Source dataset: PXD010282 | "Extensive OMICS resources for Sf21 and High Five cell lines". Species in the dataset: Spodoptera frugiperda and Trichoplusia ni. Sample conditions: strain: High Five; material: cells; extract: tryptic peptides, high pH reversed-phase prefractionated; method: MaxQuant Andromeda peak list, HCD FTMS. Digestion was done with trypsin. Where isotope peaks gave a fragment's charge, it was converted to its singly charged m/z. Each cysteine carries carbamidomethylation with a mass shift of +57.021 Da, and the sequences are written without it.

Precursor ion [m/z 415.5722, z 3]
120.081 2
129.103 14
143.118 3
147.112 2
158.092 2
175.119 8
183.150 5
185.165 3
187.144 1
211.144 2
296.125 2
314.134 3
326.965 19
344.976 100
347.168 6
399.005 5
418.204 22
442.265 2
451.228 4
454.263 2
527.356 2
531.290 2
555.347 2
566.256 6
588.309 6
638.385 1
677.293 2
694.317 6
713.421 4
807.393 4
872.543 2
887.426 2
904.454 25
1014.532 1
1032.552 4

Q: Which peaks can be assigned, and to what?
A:
mz,ion
175.119,y1+ +R
451.228,y3+ +FE
566.256,y4+ +D
694.317,y5+ +Q
807.393,y6+ +I
904.454,y7+ +P
1032.552,y8+ +K
158.092,y1-NH3+
677.293,y5-NH3+
887.426,y7-NH3+
1014.532,y8-H2O+
211.144,b4-NH3++
185.165,a2+
120.081,immonium F

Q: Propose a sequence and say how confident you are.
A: IVKPIQDFER - 99%

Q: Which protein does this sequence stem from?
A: Apoptotic protease-activating factor 1-like isoform X1 (LOC113498317, A0A7E5W0G1, Trichoplusia ni), residues 772 to 781.

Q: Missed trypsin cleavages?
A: No.